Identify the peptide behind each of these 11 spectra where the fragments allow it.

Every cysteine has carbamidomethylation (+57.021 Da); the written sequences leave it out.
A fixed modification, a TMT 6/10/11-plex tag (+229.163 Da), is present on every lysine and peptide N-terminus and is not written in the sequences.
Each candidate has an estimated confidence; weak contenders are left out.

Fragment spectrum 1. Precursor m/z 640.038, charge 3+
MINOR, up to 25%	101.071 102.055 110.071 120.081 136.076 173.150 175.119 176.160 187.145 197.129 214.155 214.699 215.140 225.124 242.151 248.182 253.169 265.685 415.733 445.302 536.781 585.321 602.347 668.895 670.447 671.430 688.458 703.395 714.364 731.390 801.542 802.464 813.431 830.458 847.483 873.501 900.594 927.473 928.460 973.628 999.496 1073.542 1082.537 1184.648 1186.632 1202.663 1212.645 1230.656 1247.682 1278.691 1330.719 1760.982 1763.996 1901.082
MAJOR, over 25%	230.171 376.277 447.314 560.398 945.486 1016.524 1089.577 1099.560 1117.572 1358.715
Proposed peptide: TRDEVDATLQIAK 99%
Formula: C77[13C]8H146N20[15N]2O27; Calculated mass: 1917.0937 Da; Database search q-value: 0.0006; Neutral mass: 1917.092 Da
Marked peaks:
imm. Q 101.071
imm. E 102.055
TL-CO internal 187.145
TL-H2O internal 197.129
LQ-CO internal 214.155
TL internal 215.140
tag ion 230.171
LQ internal 242.151
y1 376.277
b5 2+ 415.733
y2 447.314
y3 560.398
b3-NH3 585.321
b3 602.347
y4-H2O 670.447
y4-NH3 671.430
y4 688.458
a4 703.395
b4-NH3 714.364
b4 731.390
y5 801.542
a5 802.464
b5-NH3 813.431
b5 830.458
b6-H2O 927.473
b6-NH3 928.460
b6 945.486
y7 973.628
b7-NH3 999.496
b7 1016.524
a8 1089.577
b8-H2O 1099.560
b8 1117.572
a9 1202.663
b9-H2O 1212.645
b9 1230.656
a10 1330.719
b10 1358.715

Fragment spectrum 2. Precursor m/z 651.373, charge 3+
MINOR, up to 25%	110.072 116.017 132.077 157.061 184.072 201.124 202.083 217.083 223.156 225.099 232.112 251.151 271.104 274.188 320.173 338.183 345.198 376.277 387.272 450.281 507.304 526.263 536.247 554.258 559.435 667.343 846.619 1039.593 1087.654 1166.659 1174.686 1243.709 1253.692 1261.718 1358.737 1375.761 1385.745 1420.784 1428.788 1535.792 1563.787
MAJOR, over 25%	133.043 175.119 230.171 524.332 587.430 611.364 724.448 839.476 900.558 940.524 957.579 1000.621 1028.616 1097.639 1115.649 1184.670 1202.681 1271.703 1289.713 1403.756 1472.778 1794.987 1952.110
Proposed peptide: DASNWSTDKLK 90%
Formula: C78[13C]12H145N18[15N]3O26; Calculated mass: 1951.0983 Da; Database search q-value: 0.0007; Neutral mass: 1951.097 Da
Marked peaks:
tag ion 230.171
b1 345.198
y1 376.277
y3 846.619
precursor 1952.110

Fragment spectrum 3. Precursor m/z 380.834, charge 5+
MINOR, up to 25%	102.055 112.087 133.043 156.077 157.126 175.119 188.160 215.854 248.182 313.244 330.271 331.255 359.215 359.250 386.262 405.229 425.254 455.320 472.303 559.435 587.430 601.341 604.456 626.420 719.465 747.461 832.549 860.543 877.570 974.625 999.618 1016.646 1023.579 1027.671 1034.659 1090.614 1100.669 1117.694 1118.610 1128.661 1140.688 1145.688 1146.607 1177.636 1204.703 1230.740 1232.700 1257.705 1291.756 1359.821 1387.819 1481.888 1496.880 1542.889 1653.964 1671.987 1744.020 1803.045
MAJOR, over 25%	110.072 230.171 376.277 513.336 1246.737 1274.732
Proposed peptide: KCLREEIHK 99%
Formula: C75[13C]12H149N20[15N]3O21S; Calculated mass: 1899.1333 Da; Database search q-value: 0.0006; Neutral mass: 1899.134 Da
Marked peaks:
imm. E 102.055
imm. H 110.072
imm. R-NH3 112.087
imm. C(cam) 133.043
tag ion 230.171
y1-NH3 359.250
y1 376.277
y2 513.336
a1 559.435
b1 587.430
y3 626.420
a2 719.465
b2 747.461
a3 832.549
b3 860.543
b4-NH3 999.618
b4 1016.646
y6-NH3 1023.579
a5 1117.694
b5-NH3 1128.661
b5 1145.688
a6 1246.737
b6-NH3 1257.705
b6 1274.732
a7 1359.821
b7 1387.819

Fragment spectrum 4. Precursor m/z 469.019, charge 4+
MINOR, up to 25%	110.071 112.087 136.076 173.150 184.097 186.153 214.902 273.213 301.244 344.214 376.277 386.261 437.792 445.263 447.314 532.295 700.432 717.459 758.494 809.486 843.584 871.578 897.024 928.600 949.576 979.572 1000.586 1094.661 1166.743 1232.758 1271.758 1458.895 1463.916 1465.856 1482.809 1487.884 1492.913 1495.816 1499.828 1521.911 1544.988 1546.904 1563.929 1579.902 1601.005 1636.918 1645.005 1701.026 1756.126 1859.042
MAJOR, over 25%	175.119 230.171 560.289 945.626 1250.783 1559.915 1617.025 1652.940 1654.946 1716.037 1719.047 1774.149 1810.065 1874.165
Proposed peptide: NTDM(ox)KYKNR 90%
Formula: C72[13C]12H140N19[15N]3O23S; Calculated mass: 1872.0496 Da; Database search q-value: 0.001; Neutral mass: 1872.047 Da
Marked peaks:
imm. R-NH3 112.087
imm. Y 136.076
y1 175.119
tag ion 230.171
b1 344.214
b2 445.263
a3 532.295
b3 560.289
y4 809.486
b5-CH4SO 1000.586
y5 1166.743
y8-CH4SO 1465.856

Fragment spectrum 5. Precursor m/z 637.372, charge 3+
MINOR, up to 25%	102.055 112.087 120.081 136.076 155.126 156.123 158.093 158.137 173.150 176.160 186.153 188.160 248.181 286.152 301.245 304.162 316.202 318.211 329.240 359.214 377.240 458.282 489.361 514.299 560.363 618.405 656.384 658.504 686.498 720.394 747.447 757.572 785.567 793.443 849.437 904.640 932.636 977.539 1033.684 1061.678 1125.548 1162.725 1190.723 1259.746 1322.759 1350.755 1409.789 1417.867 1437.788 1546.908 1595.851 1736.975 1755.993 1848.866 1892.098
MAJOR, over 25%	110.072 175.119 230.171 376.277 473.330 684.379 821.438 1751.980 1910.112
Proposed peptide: VKVFEECSPK 99%
Formula: C78[13C]12H147N16[15N]3O23S; Calculated mass: 1909.0952 Da; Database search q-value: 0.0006; Neutral mass: 1909.094 Da
Marked peaks:
imm. E 102.055
imm. F 120.081
tag ion 230.171
a1 301.245
b1 329.240
y1 376.277
y2 473.330
y3 560.363
a2 658.504
b2 686.498
y4 720.394
a3 757.572
b3 785.567
y5 849.437
a4 904.640
b4 932.636
a5 1033.684
b5 1061.678
y7 1125.548
a6 1162.725
b6 1190.723
a7 1322.759
b7 1350.755
a8 1409.789
b8 1437.788
precursor 1910.112

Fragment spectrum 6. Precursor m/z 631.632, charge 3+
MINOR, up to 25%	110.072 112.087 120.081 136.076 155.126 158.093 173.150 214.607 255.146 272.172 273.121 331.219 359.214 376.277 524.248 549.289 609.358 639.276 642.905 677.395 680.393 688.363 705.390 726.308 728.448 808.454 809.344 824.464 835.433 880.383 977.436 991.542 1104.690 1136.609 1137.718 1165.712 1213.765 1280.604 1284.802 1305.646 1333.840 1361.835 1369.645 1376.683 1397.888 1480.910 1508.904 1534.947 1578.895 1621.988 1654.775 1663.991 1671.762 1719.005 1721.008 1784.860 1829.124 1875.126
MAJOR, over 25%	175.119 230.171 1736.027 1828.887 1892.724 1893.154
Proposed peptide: FGDRFPAM(ox)SDAYDR 90%
Formula: C80[13C]4H122N21[15N]O26S; Calculated mass: 1891.8726 Da; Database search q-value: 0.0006; Neutral mass: 1891.874 Da
Marked peaks:
imm. R-NH3 112.087
imm. F 120.081
imm. Y 136.076
y1-NH3 158.093
y1 175.119
tag ion 230.171
y2-NH3 273.121
y4 524.248
b3 549.289
y5 639.276
a4 677.395
b4-NH3 688.363
b4 705.390
y6 726.308
y7-CH4SO 809.344
b5-NH3 835.433
y8-CH4SO 880.383
y9-CH4SO 977.436
y11-CH4SO 1280.604
b10-CH4SO 1305.646
b10 1369.645
b11-CH4SO 1376.683
b13-CH4SO 1654.775

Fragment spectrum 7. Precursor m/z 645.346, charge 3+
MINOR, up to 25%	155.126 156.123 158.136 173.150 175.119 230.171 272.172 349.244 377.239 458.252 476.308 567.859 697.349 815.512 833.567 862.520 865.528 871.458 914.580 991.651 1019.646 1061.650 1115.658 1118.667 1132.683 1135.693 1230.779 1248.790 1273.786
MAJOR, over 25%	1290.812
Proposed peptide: SQHDILQM(ox)ICSK 60%
Neutral mass: 1933.016 Da
Marked peaks:
tag ion 230.171
b4 697.349

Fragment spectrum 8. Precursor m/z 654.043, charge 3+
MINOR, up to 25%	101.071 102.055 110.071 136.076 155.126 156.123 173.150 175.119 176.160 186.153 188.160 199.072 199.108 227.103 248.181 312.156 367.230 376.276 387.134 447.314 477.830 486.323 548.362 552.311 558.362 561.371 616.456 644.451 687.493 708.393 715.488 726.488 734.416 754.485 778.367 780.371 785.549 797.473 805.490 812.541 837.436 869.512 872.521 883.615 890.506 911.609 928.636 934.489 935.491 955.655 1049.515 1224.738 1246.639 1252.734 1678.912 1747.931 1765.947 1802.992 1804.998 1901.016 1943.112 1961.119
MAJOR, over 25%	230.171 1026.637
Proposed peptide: GKAPVDPECTAK 99%
Formula: C77[13C]12H149N18[15N]3O25S; Calculated mass: 1959.1068 Da; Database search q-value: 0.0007; Neutral mass: 1959.107 Da
Marked peaks:
imm. E 102.055
PE-CO internal 199.108
PE internal 227.103
tag ion 230.171
PVD internal 312.156
y1 376.276
PEC internal 387.134
y2 447.314
y3 548.362
a2 616.456
b2 644.451
a3 687.493
y4 708.393
b3 715.488
b4 812.541
y5 837.436
a5 883.615
b5 911.609
y6 934.489
b6 1026.637
y7 1049.515
a8 1224.738
b8 1252.734

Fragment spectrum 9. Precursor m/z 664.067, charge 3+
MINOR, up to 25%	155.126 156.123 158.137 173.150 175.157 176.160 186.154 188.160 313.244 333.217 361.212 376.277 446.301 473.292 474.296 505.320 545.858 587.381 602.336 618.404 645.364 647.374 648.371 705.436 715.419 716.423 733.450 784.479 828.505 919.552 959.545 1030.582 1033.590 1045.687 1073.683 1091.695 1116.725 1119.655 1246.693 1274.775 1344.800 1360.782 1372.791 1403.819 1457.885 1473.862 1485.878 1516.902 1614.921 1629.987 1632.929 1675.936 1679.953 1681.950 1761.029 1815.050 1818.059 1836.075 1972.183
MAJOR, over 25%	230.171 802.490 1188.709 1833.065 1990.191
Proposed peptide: MLIEKDPSLEK 99%
Formula: C81[13C]12H159N16[15N]3O25S; Calculated mass: 1989.1789 Da; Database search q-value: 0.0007; Neutral mass: 1989.179 Da
Marked peaks:
tag ion 230.171
a1 333.217
b1 361.212
y1 376.277
a2 446.301
KD internal 473.292
b2 474.296
y2 505.320
b3 587.381
EKD internal 602.336
y3 618.404
y4 705.436
IEKD internal 715.419
b4 716.423
y5-H2O 784.479
y5 802.490
a5 1045.687
b5 1073.683
b6 1188.709
y7 1274.775
a8 1344.800
b8 1372.791
y8 1403.819
a9 1457.885
b9 1485.878
y9 1516.902
b10 1614.921
y10 1629.987
precursor 1990.191

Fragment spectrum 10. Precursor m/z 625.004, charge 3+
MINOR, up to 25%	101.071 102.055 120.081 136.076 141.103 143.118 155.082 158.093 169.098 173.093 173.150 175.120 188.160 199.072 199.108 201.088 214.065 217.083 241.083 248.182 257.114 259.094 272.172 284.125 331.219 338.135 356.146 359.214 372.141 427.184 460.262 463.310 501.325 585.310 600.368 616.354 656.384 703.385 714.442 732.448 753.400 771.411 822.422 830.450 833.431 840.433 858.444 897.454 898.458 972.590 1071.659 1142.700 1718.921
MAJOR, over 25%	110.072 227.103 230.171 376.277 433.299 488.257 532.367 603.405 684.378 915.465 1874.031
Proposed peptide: EEPVSSGPEEAVGK 99%
Formula: C75[13C]8H135N17[15N]2O29; Calculated mass: 1871.9882 Da; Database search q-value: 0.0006; Neutral mass: 1871.990 Da
Marked peaks:
imm. E 102.055
GP internal 155.082
EA-CO internal 173.093
EP-CO internal 199.108
EA internal 201.088
EP internal 227.103
tag ion 230.171
EE-H2O internal 241.083
EE internal 259.094
GPE internal 284.125
a1 331.219
PEE-H2O internal 338.135
PEE internal 356.146
b1 359.214
y1 376.277
PEEA internal 427.184
y2 433.299
a2 460.262
b2 488.257
y3 532.367
b3 585.310
y4 603.405
a4 656.384
b4 684.378
y5-H2O 714.442
y5 732.448
b5-H2O 753.400
b5 771.411
a6 830.450
b6-H2O 840.433
b6 858.444
b7-H2O 897.454
b7 915.465

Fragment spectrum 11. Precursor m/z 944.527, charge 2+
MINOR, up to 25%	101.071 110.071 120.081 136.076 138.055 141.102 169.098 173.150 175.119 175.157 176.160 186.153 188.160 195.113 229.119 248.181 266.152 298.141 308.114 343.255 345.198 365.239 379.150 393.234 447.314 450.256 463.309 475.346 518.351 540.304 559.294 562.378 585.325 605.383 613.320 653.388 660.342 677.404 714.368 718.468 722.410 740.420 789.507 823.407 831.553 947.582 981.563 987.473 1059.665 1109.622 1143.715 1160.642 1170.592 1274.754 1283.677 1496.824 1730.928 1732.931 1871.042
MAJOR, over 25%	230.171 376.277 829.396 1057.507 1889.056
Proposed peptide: YGYTDIDLLSAAK 99%
Formula: C81[13C]8H140N16[15N]2O26; Calculated mass: 1887.0395 Da; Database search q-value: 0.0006; Neutral mass: 1887.039 Da
Marked peaks:
imm. Y 136.076
DI internal 229.119
tag ion 230.171
a1 365.239
y1 376.277
b1 393.234
y2 447.314
b2 450.256
y3 518.351
a3 585.325
y4 605.383
b3 613.320
b4 714.368
y5 718.468
b5 829.396
y6 831.553
b7 1057.507
y8 1059.665
b8 1170.592
b9 1283.677

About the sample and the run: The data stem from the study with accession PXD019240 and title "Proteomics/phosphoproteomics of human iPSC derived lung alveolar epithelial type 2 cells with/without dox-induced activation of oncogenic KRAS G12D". The material is from Homo sapiens. Enzyme: trypsin. Source instrument: Q Exactive HF-X. Peaks come from MaxQuant's processed lists, in which most multiply charged fragments are given as 1+.